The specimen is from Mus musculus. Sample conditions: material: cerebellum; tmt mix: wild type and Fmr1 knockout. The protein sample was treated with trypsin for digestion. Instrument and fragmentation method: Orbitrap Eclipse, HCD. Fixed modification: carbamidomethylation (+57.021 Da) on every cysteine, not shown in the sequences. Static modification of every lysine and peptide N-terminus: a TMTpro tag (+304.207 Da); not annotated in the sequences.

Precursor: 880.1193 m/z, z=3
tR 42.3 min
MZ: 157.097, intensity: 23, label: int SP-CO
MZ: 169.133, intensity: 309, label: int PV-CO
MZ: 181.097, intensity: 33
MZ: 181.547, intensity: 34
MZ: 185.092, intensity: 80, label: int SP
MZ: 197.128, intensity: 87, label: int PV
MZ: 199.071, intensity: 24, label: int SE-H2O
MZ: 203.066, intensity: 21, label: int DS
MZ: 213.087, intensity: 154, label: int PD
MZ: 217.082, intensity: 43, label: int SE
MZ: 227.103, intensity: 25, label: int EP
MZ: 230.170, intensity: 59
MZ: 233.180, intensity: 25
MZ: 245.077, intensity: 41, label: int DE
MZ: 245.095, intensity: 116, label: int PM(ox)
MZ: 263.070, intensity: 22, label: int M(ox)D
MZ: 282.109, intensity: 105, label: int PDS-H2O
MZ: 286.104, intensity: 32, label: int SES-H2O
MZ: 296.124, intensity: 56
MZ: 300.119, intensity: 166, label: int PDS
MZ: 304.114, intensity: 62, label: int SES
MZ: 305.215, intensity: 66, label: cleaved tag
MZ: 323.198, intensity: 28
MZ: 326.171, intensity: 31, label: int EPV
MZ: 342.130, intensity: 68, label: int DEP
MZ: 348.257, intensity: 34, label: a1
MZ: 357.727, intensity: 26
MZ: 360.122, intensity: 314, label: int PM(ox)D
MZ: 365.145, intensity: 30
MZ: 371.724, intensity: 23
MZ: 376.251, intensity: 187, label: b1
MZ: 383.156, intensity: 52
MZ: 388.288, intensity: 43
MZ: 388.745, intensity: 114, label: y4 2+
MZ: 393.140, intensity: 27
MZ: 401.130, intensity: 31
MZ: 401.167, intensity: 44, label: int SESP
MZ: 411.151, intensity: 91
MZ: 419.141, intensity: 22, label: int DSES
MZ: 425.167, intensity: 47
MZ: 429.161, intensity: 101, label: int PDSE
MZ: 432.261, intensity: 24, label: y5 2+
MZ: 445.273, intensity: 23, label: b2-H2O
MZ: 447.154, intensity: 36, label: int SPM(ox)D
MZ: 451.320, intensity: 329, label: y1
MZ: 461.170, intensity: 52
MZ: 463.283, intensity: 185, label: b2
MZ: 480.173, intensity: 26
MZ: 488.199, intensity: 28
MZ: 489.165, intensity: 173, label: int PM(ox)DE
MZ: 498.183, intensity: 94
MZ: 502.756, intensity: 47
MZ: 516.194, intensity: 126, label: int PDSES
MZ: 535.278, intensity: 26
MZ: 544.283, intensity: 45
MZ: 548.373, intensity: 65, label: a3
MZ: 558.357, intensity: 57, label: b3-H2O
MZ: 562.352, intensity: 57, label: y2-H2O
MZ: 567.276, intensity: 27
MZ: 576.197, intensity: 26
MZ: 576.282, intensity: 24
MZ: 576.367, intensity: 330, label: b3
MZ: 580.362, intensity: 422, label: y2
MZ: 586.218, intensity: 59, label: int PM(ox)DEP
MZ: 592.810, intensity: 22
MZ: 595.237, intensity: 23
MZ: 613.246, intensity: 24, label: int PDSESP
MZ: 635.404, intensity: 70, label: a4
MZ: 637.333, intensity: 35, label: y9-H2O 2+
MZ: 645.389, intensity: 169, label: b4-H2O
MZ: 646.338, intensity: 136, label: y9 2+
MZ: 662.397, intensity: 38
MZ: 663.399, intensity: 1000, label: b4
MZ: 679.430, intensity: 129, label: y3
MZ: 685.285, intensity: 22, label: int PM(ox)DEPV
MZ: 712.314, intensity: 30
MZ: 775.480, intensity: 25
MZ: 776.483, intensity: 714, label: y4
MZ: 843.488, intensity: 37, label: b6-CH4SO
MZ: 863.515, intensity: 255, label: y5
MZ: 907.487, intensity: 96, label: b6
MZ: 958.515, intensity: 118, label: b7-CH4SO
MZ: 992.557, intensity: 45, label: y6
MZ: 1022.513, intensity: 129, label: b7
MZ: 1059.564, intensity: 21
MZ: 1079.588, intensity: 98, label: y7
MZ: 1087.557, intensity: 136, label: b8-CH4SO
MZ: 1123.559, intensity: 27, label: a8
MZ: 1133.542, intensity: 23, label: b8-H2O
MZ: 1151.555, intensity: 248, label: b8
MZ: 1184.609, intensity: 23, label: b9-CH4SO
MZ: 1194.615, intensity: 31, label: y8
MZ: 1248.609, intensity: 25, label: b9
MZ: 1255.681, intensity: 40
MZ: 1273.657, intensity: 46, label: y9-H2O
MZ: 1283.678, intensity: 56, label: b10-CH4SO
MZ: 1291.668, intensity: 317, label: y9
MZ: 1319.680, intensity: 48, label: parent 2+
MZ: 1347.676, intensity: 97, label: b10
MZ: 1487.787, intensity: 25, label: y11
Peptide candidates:
1. ASLSPM(ox)DEPVPDSESPVEK (near certain)
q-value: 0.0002; Protein match: Microtubule-associated protein 1B (Map1b, P14873); Position in protein: 1370-1388; Species: Mus musculus; Stretches of unproven order: P5-M6